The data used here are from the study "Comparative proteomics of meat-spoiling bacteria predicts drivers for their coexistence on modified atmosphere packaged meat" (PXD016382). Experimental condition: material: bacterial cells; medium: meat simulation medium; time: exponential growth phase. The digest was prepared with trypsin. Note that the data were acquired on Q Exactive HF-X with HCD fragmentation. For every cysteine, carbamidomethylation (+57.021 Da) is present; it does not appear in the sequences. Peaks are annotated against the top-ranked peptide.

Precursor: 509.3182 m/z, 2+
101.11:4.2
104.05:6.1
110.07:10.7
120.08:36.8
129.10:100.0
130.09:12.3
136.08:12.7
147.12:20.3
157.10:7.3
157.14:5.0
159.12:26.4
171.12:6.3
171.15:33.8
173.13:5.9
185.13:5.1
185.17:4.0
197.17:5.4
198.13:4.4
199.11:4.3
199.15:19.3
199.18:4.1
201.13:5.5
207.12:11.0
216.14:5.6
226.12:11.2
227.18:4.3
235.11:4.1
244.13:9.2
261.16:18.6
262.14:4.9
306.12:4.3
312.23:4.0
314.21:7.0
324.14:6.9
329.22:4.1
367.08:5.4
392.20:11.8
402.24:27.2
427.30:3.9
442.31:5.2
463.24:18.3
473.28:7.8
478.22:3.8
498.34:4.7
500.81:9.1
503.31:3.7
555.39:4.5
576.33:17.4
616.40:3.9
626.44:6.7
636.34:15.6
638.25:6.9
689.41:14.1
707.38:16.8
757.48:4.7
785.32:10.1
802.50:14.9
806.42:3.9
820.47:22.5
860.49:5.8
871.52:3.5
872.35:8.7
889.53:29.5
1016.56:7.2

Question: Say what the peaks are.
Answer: 147.12 y1 +K, 261.16 y2 +N, 392.20 y3 +M, 463.24 y4 +A, 576.33 y5 +L, 689.41 y6 +L, 802.50 y7 +L, 889.53 y8 +S, 216.14 b2 +KS, 329.22 b3 +L, 442.31 b4 +L, 555.39 b5 +L, 626.44 b6 +A, 757.48 b7 +M, 871.52 b8 +N, 129.10 y1-H2O, 130.09 y1-NH3, 244.13 y2-NH3, 198.13 b2-H2O, 199.11 b2-NH3, 101.11 a1, 500.81 parent-NH3++, 314.21 internal-SLL, 427.30 internal-SLLL, 104.05 immonium M

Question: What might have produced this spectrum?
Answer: KSLLLAMNK
Probability correct: 99%
Lower-ranked matches: none found

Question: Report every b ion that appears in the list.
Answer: b2, b3, b4, b5, b6, b7 and b8.

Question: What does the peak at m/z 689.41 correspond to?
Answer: The m/z 689.41 peak is y6, meaning the last 6 residues (LLAMNK), charge 1+.

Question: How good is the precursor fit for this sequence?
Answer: The calculated m/z comes out at 509.3099, for an error of +16.3 ppm.

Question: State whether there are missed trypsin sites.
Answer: Missed cleavages: 1; C-terminal to K1.